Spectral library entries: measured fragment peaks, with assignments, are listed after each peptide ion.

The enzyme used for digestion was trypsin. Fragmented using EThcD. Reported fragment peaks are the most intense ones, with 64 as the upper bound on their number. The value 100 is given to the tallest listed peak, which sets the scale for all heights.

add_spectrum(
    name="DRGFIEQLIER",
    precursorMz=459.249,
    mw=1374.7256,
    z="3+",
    ions={1317.690: 25, 1218.644: (91, "c10"), 1216.618: 25, 1163.607: 17, 1103.533: 13, 1089.595: (31, "c9"), 1088.581: (17, "z9"), 1047.582: (11, "y8"), 1031.563: (41, "z8"), 1016.504: 43, 1015.501: 14, 976.519: (13, "c8"), 884.496: (12, "z7"), 863.436: (44, "c7"), 846.410: (34, "b7"), 819.422: 18, 787.429: (12, "y6"), 771.386: 34, 770.382: 23, 735.377: (29, "c6"), 718.351: (28, "b6"), 658.865: 29, 658.388: (28, "y5"), 657.855: 15, 657.298: 46, 651.317: 17, 644.848: 17, 644.350: 14, 642.368: (30, "z5"), 623.349: 33, 622.847: (19, "z10^2+"), 606.335: (32, "c5"), 603.327: 57, 589.308: (30, "b5"), 536.792: (14, "b9^2+"), 530.329: (71, "y4"), 514.310: (20, "z4"), 493.252: (13, "c4"), 480.251: (66, "b8^2+"), 476.224: (11, "b4"), 471.255: 18, 466.252: 10, 453.907: (20, "precursor-NH3^3+ isotope"), 453.575: (19, "precursor-NH3^3+"), 453.244: (15, "precursor-H2O^3+"), 423.709: (60, "b7^2+"), 417.245: (100, "y3"), 394.218: (15, "y6^2+"), 386.197: 17, 385.695: 13, 368.193: (12, "c6^2+"), 359.679: (37, "b6^2+"), 359.215: 16, 346.183: (41, "c3"), 329.698: (26, "y5^2+"), 304.161: (21, "y2"), 302.669: 56, 302.167: 48, 289.162: (23, "c2"), 281.161: 12, 265.668: (11, "y4^2+"), 178.321: 75, 178.314: 41, 148.508: 15}
)
Est. probability: 0.99

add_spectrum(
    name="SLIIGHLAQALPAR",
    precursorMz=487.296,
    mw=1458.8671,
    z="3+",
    ions={1401.831: 7, 1357.828: (9, "z13+H"), 1302.786: (36, "c13"), 1232.751: 5, 1131.656: (5, "z11+H"), 1021.614: (49, "c10"), 1004.587: (6, "b10"), 975.518: 82, 974.999: 8, 974.510: 20, 960.550: (13, "z9"), 958.493: 27, 950.577: (41, "c9"), 887.457: 10, 860.444: 21, 843.417: 30, 823.921: 6, 823.491: (19, "z8"), 822.520: (15, "c8"), 802.427: 33, 786.408: 7, 761.376: 12, 751.482: (15, "c7"), 694.400: 25, 678.915: (35, "z13^2+"), 657.387: 17, 650.000: 26, 649.661: 12, 644.326: 7, 639.369: (11, "z6"), 638.398: (34, "c6"), 630.382: (100, "y12^2+"), 630.336: 33, 622.373: (15, "z12^2+"), 604.841: 6, 598.338: 6, 573.840: (48, "y11^2+"), 559.340: (25, "b11^2+"), 527.330: (10, "y5"), 517.299: (15, "y10^2+"), 511.311: (22, "z5"), 502.798: (21, "b10^2+"), 501.339: (11, "c5"), 478.755: 34, 478.231: 7, 467.279: (9, "b9^2+"), 456.293: (8, "y4"), 455.249: 11, 440.274: (16, "z4"), 427.291: (9, "b4"), 422.213: 29, 420.591: (15, "y12^3+"), 408.215: 10, 403.250: (6, "b8^2+"), 397.219: 33, 343.209: (41, "y3"), 314.207: (24, "b3"), 201.123: (43, "b2"), 178.322: 15, 178.315: 22, 173.128: (17, "a2"), 173.092: 16, 148.508: 5, 132.102: 15}
)
Est. probability: 0.99

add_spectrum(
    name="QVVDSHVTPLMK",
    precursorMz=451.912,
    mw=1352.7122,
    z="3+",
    ions={1224.641: (12, "c11"), 1209.639: (11, "z11"), 1197.600: 10, 1093.602: (9, "c10"), 1011.505: (25, "z9"), 995.505: 8, 980.515: (9, "c9"), 905.517: 92, 904.492: 35, 903.483: 30, 902.940: 17, 902.550: 35, 896.479: (8, "z8"), 888.490: 86, 885.525: 20, 862.487: 12, 837.391: 11, 785.380: 10, 782.414: (30, "c7"), 715.355: 9, 703.371: 8, 690.378: 100, 689.382: 8, 683.347: (18, "c6"), 647.856: 44, 640.842: 8, 630.368: 12, 613.326: 9, 603.323: 9, 601.959: 42, 590.289: 17, 575.351: 12, 573.319: (23, "z5"), 563.800: (11, "y10^2+"), 559.333: 8, 530.283: 9, 514.266: (23, "y9^2+"), 510.248: 15, 501.735: 11, 491.257: 9, 472.301: 15, 459.257: (10, "c4"), 456.753: (9, "y8^2+"), 446.902: 9, 445.908: (97, "precursor-H2O^3+"), 443.754: 15, 442.266: 23, 429.677: 16, 429.246: 13, 429.174: 9, 395.102: 87, 390.209: 10, 375.235: 11, 344.660: 9, 332.163: 8, 313.187: 10, 310.176: (9, "b3-NH3"), 259.139: 9, 228.134: (11, "b2"), 215.139: 55, 201.123: 10, 187.144: 13, 178.318: 77, 148.509: 9}
)
Est. probability: 0.99

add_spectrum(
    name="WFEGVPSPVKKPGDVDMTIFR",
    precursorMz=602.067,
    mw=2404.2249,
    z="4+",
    ions={1174.101: 14, 1144.613: (22, "c10"), 1140.608: 7, 1124.575: (42, "c20^2+"), 1102.571: (16, "z20^2+ isotope"), 1102.070: (9, "z20^2+"), 1053.502: (6, "y9"), 1051.041: (13, "c19^2+"), 1037.485: (6, "z9"), 1028.535: (36, "z19^2+"), 1016.518: (17, "c9"), 994.500: (19, "c18^2+"), 988.529: 7, 980.461: (54, "z8"), 972.023: (16, "y18^2+"), 969.516: 11, 964.515: (36, "z18^2+ isotope"), 964.014: (26, "z18^2+"), 943.975: (29, "c17^2+"), 943.512: (12, "y17^2+"), 939.996: 11, 935.503: (35, "z17^2+"), 917.450: (8, "c8"), 904.995: 9, 894.963: 7, 893.983: (10, "y16^2+"), 889.974: 7, 878.456: (50, "c16^2+"), 865.435: (14, "z7"), 856.952: 8, 847.483: 15, 837.443: (41, "z15^2+"), 821.444: (44, "c15^2+ isotope"), 820.943: (37, "c15^2+"), 782.745: 26, 778.075: 6, 771.408: (26, "c14^2+"), 766.368: (16, "z6"), 753.628: 9, 753.379: 8, 745.401: (10, "z13^2+"), 742.059: 11, 733.366: (33, "c6"), 713.895: (100, "c13^2+"), 695.867: (20, "z12^2+"), 691.888: 6, 691.366: (21, "y19^3+"), 685.385: (9, "c12^2+"), 663.379: 7, 651.341: (19, "z5"), 631.820: (10, "z11^2+"), 598.310: (31, "precursor-NH3^4+ 2nd isotope"), 598.058: (32, "precursor-NH3^4+ isotope"), 597.807: (24, "precursor-NH3^4+"), 590.330: 12, 537.245: (22, "c4"), 520.300: (13, "z4"), 506.296: 10, 480.224: (16, "c3"), 390.213: 10, 334.155: (18, "b2"), 306.160: (6, "a2"), 178.320: 44, 178.314: 9}
)
Est. probability: 0.90